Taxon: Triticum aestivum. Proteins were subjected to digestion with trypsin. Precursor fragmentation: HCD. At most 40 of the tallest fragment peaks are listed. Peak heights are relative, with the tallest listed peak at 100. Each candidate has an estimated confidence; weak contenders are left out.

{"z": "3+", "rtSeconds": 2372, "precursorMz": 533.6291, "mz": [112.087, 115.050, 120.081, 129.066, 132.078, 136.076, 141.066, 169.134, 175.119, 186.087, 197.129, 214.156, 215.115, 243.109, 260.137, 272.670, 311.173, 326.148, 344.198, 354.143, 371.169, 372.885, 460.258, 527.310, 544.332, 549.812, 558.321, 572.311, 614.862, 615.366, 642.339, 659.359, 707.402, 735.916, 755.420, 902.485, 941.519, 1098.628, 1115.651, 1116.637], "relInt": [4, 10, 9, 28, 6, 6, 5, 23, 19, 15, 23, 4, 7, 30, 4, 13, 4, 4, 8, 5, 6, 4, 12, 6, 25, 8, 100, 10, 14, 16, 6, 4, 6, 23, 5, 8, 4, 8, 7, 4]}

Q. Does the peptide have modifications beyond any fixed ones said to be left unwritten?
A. No, nothing to report.

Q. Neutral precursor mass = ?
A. 1597.865 Da, from (m/z − 1.00728) × 3.

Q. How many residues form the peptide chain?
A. 16 residues in total.

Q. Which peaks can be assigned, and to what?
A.
112.087: imm(R-NH3)
115.050: GG internal
120.081: imm(F)
129.066: b2
169.134: PV-CO internal
175.119: y1
186.087: b3
197.129: PV internal
215.115: a4
243.109: b4
272.670: y5++
344.198: PVF internal
354.143: b5-NH3
371.169: b5
460.258: y8++
527.310: y5-NH3
544.332: y5
549.812: y10-NH3++
558.321: y10++
572.311: PVFLD internal
614.862: y11++
615.366: y11++ isotope
659.359: y6
707.402: y13++
735.916: y14++
755.420: y7-NH3
902.485: y8-NH3

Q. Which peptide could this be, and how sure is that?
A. GAGGQIPVFLDGGVRR (secure)